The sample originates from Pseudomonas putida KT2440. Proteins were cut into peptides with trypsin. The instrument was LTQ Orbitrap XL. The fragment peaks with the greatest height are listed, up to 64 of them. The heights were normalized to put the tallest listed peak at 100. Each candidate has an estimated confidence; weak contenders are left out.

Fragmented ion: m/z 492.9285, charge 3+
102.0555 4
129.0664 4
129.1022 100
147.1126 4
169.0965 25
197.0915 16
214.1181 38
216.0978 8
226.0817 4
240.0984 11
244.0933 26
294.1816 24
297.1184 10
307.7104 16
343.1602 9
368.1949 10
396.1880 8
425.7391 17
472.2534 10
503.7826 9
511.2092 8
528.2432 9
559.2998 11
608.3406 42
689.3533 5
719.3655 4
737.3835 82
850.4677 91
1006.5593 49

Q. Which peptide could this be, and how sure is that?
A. VNEQGVIEDAKFK
Confidence in the match: very high, 99%

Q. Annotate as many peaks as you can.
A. 102.0555 -> E immonium, 129.1022 -> y1-H2O, 147.1126 -> y1, 197.0915 -> b2-NH3, 214.1181 -> b2, 216.0978 -> int NE-CO, 226.0817 -> int NE-H2O, 244.0933 -> int NE, 294.1816 -> y2, 343.1602 -> b3, 425.7391 -> y7^2, 503.7826 -> y9^2, 511.2092 -> b5-NH3, 528.2432 -> b5, 559.2998 -> y10-NH3^2, 608.3406 -> y5, 689.3533 -> y12^2, 719.3655 -> y6-H2O, 737.3835 -> y6, 850.4677 -> y7, 1006.5593 -> y9

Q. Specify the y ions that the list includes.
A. y1, y2, y5, y6, y7, y9 and y12.

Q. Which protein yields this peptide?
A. Iron-sulfur cluster assembly scaffold protein IscU (iscU, Q88PK7), residues 47 to 59.

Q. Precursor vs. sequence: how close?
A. By calculation the m/z is 492.9279, which means an error of +1.1 ppm.

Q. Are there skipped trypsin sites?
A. Missed cleavages: 1; C-terminal to K11.